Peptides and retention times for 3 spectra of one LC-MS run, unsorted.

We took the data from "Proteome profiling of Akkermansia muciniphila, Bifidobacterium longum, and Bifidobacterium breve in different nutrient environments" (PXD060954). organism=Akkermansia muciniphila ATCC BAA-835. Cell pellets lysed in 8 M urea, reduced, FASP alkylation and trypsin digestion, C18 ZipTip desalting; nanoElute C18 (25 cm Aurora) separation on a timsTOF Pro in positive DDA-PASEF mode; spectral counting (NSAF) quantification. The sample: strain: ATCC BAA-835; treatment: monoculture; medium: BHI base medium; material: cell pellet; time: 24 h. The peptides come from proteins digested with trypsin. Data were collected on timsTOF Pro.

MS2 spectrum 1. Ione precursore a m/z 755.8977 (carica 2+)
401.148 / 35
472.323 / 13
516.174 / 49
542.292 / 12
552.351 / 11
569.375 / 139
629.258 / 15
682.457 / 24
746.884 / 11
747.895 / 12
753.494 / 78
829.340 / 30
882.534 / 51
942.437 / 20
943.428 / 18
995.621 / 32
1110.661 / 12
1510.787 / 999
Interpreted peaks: 401.15: b4, 472.32: y4, 516.17: b5, 552.35: y5-NH3, 569.38: y5, 629.26: b6, 682.46: y6, 746.88: parent-H2O++, 753.49: y7, 829.34: b8, 882.53: y8, 995.62: y9, 1110.66: y10, 1510.79: parent
Putative peptide: PGMDDLEAIPALLR
Certainty: near certain, 99%
Elution time: 24.6 minutes

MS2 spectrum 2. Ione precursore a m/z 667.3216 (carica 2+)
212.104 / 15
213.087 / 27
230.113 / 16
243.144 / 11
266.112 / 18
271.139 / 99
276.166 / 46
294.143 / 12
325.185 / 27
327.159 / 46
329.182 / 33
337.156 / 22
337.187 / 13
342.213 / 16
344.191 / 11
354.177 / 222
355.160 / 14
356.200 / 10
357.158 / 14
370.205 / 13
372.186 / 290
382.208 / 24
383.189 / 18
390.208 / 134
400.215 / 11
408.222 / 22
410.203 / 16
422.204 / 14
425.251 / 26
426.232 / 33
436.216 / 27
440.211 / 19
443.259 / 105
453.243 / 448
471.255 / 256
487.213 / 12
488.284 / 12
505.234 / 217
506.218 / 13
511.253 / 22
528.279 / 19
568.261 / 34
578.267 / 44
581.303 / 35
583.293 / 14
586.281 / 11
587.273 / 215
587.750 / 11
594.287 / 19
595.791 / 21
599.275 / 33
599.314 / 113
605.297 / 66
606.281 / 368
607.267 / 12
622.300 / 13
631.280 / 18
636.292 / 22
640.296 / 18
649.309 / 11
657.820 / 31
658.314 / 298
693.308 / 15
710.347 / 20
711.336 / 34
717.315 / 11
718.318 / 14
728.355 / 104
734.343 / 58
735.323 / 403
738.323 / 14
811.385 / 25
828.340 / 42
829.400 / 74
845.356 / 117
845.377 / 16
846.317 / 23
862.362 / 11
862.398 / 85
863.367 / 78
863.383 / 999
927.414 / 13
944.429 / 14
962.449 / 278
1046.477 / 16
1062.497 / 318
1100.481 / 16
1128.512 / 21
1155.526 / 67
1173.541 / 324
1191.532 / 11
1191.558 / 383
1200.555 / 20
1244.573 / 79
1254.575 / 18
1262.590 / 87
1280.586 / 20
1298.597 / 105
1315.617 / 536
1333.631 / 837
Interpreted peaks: 212.10: internal-QT-H2O, 230.11: internal-QT, 243.14: a3, 271.14: b3, 276.17: y2, 329.18: internal-QTV, 344.19: a4, 354.18: b4-H2O, 355.16: b4-NH3, 372.19: b4, 390.21: y3, 400.22: internal-AQTV, 443.26: a5, 453.24: b5-H2O, 471.26: b5, 505.23: y4, 581.30: b6-H2O, 587.27: y10-H2O++, 599.31: b6, 606.28: y5, 658.31: parent-H2O++, 710.35: b7-H2O, 717.32: y6-H2O, 728.36: b7, 735.32: y6, 811.39: b8-H2O, 829.40: b8, 845.38: y7-H2O, 863.38: y7, 944.43: b9, 962.45: y8, 1046.48: y9-NH3, 1173.54: y10-H2O, 1191.56: y10, 1244.57: y11-H2O, 1262.59: y11, 1333.63: parent
Putative peptide: AAQTVQETN[Deamidated]NTR
Certainty: near certain, 98%
Elution time: 6.5 minutes

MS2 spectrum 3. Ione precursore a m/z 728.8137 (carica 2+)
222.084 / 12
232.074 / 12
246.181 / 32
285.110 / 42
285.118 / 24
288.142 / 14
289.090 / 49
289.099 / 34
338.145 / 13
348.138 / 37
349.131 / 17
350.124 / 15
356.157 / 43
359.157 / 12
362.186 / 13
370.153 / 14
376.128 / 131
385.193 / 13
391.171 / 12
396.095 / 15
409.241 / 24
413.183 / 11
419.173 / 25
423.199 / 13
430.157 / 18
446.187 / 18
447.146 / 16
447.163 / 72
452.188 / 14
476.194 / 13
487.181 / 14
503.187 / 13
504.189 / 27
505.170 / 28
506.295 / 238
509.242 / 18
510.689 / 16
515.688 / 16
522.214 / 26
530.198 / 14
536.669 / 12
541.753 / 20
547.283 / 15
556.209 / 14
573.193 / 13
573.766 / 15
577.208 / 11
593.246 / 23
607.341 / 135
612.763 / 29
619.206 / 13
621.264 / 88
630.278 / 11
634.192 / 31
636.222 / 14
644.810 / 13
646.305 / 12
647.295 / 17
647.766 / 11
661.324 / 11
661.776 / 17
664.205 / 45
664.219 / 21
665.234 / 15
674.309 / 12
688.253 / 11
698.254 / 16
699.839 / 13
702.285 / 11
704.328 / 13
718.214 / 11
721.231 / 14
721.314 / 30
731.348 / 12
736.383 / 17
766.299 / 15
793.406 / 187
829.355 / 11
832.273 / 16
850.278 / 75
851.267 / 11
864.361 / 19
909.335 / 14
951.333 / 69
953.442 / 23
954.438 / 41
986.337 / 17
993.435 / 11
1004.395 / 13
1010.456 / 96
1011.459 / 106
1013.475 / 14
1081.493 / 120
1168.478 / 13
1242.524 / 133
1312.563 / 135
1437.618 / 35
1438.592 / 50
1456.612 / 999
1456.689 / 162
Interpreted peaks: 246.18: y2, 376.13: b4, 409.24: y3, 447.16: b5, 504.19: b6, 506.30: y4, 607.34: y5, 621.26: y11++, 636.22: a7, 664.22: b7, 721.23: b8, 736.38: y6, 793.41: y7, 832.27: b9-H2O, 850.28: b9, 951.33: b10, 953.44: y8, 993.44: y9-NH3, 1010.46: y9, 1011.46: y9 13C, 1081.49: y10, 1312.56: y12, 1456.61: parent
Putative peptide: SGAC[Carbamidomethyl]AGC[Carbamidomethyl]GETPYVK
Certainty: near certain, 99%
Elution time: 9.8 minutes